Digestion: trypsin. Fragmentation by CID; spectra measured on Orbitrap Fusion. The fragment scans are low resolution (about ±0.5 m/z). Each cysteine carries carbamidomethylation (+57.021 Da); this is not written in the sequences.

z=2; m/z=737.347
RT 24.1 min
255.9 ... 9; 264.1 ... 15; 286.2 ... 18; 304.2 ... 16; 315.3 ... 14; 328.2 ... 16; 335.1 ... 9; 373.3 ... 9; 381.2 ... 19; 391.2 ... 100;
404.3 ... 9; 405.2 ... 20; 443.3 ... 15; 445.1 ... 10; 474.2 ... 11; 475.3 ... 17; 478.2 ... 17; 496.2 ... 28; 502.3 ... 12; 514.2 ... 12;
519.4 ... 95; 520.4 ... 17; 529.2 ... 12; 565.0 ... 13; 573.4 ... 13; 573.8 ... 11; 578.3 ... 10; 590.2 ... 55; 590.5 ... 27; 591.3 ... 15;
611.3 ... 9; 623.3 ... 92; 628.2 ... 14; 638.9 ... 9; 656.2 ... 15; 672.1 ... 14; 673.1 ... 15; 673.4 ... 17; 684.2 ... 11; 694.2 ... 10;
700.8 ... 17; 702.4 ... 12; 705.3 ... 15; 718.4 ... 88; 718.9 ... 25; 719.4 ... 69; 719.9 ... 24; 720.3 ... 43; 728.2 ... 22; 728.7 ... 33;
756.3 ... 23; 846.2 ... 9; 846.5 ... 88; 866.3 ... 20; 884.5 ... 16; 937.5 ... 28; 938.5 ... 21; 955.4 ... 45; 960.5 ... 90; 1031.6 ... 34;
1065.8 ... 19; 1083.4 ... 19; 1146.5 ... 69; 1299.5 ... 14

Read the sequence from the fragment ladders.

Precursor m/z 737.347 at 2+ works out to 1472.679 Da neutral mass.

y fragments, read from the C-terminus, starting with one water and one proton (19.018):
y2 304.2: +285.2 = tentatively E + R, or V + W, order unknown
y3 391.2: +87.0 = S
y4 519.4: +128.2 = K/Q
y5 590.2: +70.8 = A
y6 718.4: +128.2 = K/Q
y7 846.5: +128.1 = K/Q
y8 960.5: +114.0 = N
y9 1031.6: +71.1 = A
y10 1146.5: +114.9 = D
Spacing between the final y ion and MH+: 327.2 = an unread stretch

b series read N-terminus first; origin at a proton (1.007):
b? 328.2: +327.2 = an unread stretch
b? 443.3: +115.1 = D
b? 514.2: +70.9 = A
b? 628.2: +114.0 = N
b? 756.3: +128.1 = K/Q
b? 884.5: +128.2 = K/Q
b? 955.4: +70.9 = A
b? 1083.4: +128.0 = K/Q
b? 1299.5: +216.1 = tentatively D + T, or E + S, order unknown
Subtracting water and the last b ion from MH+: 156.2 = R

Given the precursor mass, the b ion at 1299.5 and the y ion at 304.2 break bonds that are 129.0 apart: E

Sequence with mass gaps: [327.2]DAN(K/Q)(K/Q)A(K/Q)SER.

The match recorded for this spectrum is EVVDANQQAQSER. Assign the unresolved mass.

EVV weighs 327.179, for the gap of 327.2.
The peptide's calculated mass is 1472.686 Da.

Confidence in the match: confident, 99%
Ion assignments:
* 286.2 = y2-H2O
* 304.2 = y2
* 328.2 = b3
* 373.3 = y3-H2O
* 391.2 = y3
* 443.3 = b4
* 496.2 = b5-H2O
* 502.3 = y4-NH3
* 514.2 = b5
* 519.4 = y4
* 520.4 = y4 M+1
* 573.8 = y10++
* 590.2 = y5
* 611.3 = b6-NH3
* 623.3 = y11++
* 628.2 = b6
* 673.1 = y12++
* 718.4 = y6
* 728.7 = parent-H2O++
* 756.3 = b7
* 846.5 = y7
* 866.3 = b8-H2O
* 884.5 = b8
* 937.5 = b9-H2O
* 955.4 = b9
* 960.5 = y8
* 1031.6 = y9
* 1083.4 = b10
* 1146.5 = y10
* 1299.5 = b12